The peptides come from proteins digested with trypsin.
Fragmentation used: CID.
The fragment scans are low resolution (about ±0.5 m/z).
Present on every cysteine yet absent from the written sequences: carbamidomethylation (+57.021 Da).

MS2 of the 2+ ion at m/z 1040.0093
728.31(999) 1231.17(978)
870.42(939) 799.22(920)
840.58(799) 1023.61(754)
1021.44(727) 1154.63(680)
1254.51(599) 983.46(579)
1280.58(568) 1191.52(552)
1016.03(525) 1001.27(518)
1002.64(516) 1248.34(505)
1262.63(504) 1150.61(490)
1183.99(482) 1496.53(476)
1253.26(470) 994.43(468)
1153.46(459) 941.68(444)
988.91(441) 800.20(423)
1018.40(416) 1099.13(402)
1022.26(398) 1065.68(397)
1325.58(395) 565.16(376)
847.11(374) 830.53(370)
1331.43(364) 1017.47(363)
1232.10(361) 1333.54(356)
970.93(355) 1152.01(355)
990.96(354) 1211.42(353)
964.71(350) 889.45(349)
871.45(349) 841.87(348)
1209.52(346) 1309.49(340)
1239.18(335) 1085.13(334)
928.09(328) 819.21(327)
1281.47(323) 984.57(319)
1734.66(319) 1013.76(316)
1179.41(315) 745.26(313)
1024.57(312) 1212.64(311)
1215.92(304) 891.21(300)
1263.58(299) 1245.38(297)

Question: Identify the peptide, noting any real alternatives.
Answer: CFLDSMATLGLAAYGYGIR (almost certain, 99%)

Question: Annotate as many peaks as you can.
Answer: 728.31 y6+, 870.42 y8+, 799.22 y7+, 1254.51 y12+, 983.46 y9+, 1280.58 b12+, 1191.52 b11-H2O+, 1153.46 y11+, 800.20 y7+ M+1, 1325.58 y13+, 565.16 y5+, 1333.54 b13-H2O+, 871.45 y8+ M+1, 1209.52 b11+, 1281.47 b12+ M+1, 984.57 y9+ M+1, 1734.66 b16+

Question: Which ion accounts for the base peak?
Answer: The peak at m/z 728.31 is the ion y6+, which here means the last 6 residues (YGYGIR), charge 1+.

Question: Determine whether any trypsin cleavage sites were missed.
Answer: Missed sites: 0.